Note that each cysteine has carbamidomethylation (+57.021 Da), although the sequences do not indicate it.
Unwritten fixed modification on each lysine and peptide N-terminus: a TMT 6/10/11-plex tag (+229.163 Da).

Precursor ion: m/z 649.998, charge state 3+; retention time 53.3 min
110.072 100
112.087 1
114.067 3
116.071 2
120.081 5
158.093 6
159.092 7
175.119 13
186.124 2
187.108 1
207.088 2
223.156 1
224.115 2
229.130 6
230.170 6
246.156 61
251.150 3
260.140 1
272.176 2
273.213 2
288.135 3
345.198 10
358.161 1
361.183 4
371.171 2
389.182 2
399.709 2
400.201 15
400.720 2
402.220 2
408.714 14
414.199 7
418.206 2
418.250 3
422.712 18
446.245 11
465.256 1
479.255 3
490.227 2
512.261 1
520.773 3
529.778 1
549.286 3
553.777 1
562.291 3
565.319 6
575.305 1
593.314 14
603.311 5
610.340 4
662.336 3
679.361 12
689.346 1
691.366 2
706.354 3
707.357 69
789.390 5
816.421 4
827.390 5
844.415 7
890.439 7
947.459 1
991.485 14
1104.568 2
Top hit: DTFNHLTTWLEDAR
How sure: very high
Formula: C84[13C]4H131N22[15N]O27 | Theoretical neutral mass: 1946.9689 Da | Explained intensity: 86% | Cleavages seen: 13 of 13 | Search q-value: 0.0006
Fragment matches:
mz,ion
175.119,y1
246.156,y2
361.183,y3
490.227,y4
603.311,y5
789.390,y6
890.439,y7
991.485,y8
1104.568,y9
345.198,b1
446.245,b2
593.314,b3
707.357,b4
844.415,b5
422.712,b5²⁺
479.255,b6²⁺
529.778,b7²⁺
158.093,y1-NH3
229.130,y2-NH3
575.305,b3-H2O
689.346,b4-H2O
827.390,b5-NH3
414.199,b5-NH3²⁺
520.773,b7-H2O²⁺
418.250,a2
565.319,a3
679.361,a4
816.421,a5
223.156,internal HL-CO
251.150,internal HL
260.140,internal TW-CO
288.135,internal TW
358.161,internal LED
371.171,internal TTW-H2O
389.182,internal TTW
512.261,internal FNHL
110.072,Imm-H
112.087,Imm-R-NH3
120.081,Imm-F
159.092,Imm-W
230.170,cleaved tag

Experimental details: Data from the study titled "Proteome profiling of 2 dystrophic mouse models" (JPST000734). Species: Mus musculus. Sample details: strain: C57BL/6 background; material: tibialis anterior muscle; health: mixed: healthy and Duchenne muscular dystrophy models; time: 16 weeks of age; multiplexed genotypes: wild type, mdx, mdx52 (3 mice each); fraction: IEF fraction 45. Digest: trypsin. The spectra come from Q Exactive, and fragmentation was by HCD.